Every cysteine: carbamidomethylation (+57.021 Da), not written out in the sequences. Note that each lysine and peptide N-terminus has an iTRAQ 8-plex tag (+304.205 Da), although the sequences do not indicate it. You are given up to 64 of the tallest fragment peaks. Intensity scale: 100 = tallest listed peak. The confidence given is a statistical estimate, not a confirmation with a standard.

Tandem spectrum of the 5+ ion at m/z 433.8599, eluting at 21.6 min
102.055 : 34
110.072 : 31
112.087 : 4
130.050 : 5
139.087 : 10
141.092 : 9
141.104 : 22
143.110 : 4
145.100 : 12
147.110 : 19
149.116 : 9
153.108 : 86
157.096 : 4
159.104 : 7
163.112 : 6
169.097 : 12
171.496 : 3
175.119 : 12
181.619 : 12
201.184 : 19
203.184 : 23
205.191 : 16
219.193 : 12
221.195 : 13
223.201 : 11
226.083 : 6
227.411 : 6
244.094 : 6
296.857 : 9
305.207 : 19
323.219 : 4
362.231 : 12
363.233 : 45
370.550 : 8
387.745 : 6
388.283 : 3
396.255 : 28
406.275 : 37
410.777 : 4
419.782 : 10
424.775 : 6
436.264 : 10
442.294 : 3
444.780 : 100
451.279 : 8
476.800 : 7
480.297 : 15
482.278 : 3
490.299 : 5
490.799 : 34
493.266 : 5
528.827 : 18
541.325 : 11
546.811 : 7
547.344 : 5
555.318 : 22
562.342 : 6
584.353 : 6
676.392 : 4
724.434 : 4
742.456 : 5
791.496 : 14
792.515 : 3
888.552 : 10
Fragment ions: 175.119 = y1 +R; 791.496 = y4 +PSK; 396.255 = y4^2; 888.552 = y5 +P; 444.780 = y5^2; 296.857 = y5^3; 480.297 = y6^2 +A; 528.827 = y7^2 +P; 490.799 = b3^2 +EKN; 555.318 = b4^2 +E; 387.745 = y4-17^2; 436.264 = y5-17^2; 424.775 = b2-18^2; 546.811 = b4-17^2; 676.392 = int(KNE); 102.055 = E immonium; 112.087 = R-17 immonium
Interpretation: EKNEPAPPSKR
Match confidence: 0.99
Elemental formula: C74[13C]21H161N26[15N]3O27; Precursor error: -4.7 ppm; Intensity explained: 37%; Backbone bonds with an ion: 6 of 10; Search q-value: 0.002; From protein: LDL receptor related protein associated protein 1 (A0A8C2RAK0); Location: 40-50; Measured neutral mass: 2164.263 Da

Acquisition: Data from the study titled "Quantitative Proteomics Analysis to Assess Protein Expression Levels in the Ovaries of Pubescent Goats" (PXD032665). The sample is from Capra hircus. Sample details: strain: Anhui white goat; material: ovary; itraq mix: prepubertal and pubertal ovaries. The proteins had been digested by trypsin. Tandem mass spectra were obtained on Q Exactive HF.